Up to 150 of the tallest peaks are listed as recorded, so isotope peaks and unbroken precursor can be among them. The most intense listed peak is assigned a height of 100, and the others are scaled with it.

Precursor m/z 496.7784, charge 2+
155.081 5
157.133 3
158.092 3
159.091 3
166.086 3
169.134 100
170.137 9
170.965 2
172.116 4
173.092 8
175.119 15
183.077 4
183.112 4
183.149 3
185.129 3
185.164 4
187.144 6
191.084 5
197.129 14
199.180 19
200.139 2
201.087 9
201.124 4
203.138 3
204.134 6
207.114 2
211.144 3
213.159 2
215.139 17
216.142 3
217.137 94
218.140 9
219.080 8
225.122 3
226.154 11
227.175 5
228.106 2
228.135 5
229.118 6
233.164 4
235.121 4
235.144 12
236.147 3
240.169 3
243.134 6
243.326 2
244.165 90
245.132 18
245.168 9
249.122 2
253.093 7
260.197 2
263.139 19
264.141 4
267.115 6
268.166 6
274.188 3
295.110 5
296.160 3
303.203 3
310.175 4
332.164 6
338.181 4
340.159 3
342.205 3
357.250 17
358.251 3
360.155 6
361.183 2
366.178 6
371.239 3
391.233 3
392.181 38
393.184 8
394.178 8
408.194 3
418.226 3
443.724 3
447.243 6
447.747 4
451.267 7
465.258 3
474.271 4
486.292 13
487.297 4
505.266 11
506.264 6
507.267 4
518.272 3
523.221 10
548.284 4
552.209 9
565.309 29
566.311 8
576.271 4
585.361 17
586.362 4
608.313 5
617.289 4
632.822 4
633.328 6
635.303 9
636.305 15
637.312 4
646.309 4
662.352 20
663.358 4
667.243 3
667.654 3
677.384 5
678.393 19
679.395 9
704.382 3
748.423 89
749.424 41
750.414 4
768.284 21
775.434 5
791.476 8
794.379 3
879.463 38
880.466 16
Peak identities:
217.14,a2+
218.14,a2+ isotope
226.15,y2-H2O+
244.17,y2+
245.13,b2+
245.17,y2+ isotope
342.21,internal VEL
357.25,y3+
358.25,y3+ isotope
392.18,internal YVE
393.18,internal YVE isotope
394.18,internal MYV
408.19,b3+
486.29,y4+
487.30,y4+ isotope
505.27,internal YVEL
523.22,internal MYVE
585.36,y5+
586.36,y5+ isotope
608.31,a5+
636.31,b5+
637.31,b5+ isotope
748.42,y6+
749.42,y6+ isotope
879.46,y7+
880.47,y7+ isotope
Sequence: IMYVELPK
Confidence: 99%
Elemental formula: C47H77N9O12S
Theoretical neutral mass: 991.5412 Da
Explained intensity: 47%
Backbone bonds with an ion: 6 of 7
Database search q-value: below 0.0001
Protein match: Uncharacterized protein aq_2175 (aq_2175, O67924)
Location: 237-244
Neutral mass: 991.542 Da
Stretches of unproven order: P7-K8

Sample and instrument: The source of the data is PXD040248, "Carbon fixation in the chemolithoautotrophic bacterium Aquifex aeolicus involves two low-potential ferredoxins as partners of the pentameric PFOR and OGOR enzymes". The sample was sourced from Aquifex aeolicus. Recorded for this sample: strain: VF5; material: cells; medium: SME mineral medium with thiosulfate under H2/CO2; time: late exponential phase; extract: total protein extract (5% SDS), S-Trap digestion. The peptides come from proteins digested with trypsin. Instrument used: Q Exactive. Fragmentation used: HCD.